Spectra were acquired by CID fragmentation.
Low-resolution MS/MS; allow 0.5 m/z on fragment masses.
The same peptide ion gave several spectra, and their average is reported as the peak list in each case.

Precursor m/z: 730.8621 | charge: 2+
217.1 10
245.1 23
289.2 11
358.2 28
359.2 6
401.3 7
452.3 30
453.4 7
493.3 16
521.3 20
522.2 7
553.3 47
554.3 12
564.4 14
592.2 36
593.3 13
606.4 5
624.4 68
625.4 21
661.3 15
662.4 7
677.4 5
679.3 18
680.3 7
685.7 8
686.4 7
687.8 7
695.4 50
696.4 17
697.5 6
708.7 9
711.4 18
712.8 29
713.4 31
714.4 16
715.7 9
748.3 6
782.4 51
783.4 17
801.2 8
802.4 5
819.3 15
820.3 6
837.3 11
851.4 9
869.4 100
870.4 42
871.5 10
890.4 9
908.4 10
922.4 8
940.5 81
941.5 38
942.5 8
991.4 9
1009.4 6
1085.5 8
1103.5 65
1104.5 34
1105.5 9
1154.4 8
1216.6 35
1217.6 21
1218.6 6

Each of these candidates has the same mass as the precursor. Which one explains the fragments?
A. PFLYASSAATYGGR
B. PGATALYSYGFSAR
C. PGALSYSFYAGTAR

A - PFLYASSAATYGGR.

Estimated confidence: 0.99
Fragment annotation: 217.1: a2+, 245.1: b2+, 289.2: y3+, 358.2: b3+, 359.2: b3+ 13C, 452.3: y4+, 453.4: y4+ 13C, 493.3: a4+, 521.3: b4+, 522.2: b4+ 13C, 553.3: y5+, 554.3: y5+ 13C, 564.4: a5+, 592.2: b5+, 593.3: b5+ 13C, 606.4: y6-H2O+, 624.4: y6+, 625.4: y6+ 13C, 661.3: b6-H2O+, 662.4: b6-H2O+ 13C, 677.4: y7-H2O+, 679.3: b6+, 680.3: b6+ 13C, 695.4: y7+, 696.4: y7+ 13C, 748.3: b7-H2O+, 782.4: y8+, 783.4: y8+ 13C, 837.3: b8+, 851.4: y9-H2O+, 869.4: y9+, 870.4: y9+ 13C, 890.4: b9-H2O+, 908.4: b9+, 922.4: y10-H2O+, 940.5: y10+, 941.5: y10+ 13C, 1009.4: b10+, 1085.5: y11-H2O+, 1103.5: y11+, 1104.5: y11+ 13C, 1216.6: y12+, 1217.6: y12+ 13C